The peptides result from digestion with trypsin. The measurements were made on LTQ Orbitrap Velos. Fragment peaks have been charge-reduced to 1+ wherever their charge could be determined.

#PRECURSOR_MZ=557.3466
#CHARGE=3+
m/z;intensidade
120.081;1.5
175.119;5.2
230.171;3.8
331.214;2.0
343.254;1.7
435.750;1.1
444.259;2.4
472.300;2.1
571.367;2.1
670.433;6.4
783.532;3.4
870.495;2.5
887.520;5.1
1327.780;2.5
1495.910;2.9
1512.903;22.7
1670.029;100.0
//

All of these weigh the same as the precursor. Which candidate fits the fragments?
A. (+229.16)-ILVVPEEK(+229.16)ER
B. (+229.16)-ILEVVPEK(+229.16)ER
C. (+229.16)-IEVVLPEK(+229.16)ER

Select C ((+229.16)-IEVVLPEK(+229.16)ER).

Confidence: 0.99
Fragment assignments: 175.119 -> y1, 230.171 -> whole tag, 331.214 -> y3++, 343.254 -> b1, 435.750 -> y5-NH3++, 444.259 -> y5++, 472.300 -> b2, 571.367 -> b3, 670.433 -> b4, 783.532 -> b5, 870.495 -> y5-NH3, 887.520 -> y5, 1327.780 -> y9, 1495.910 -> b9, 1670.029 -> precursor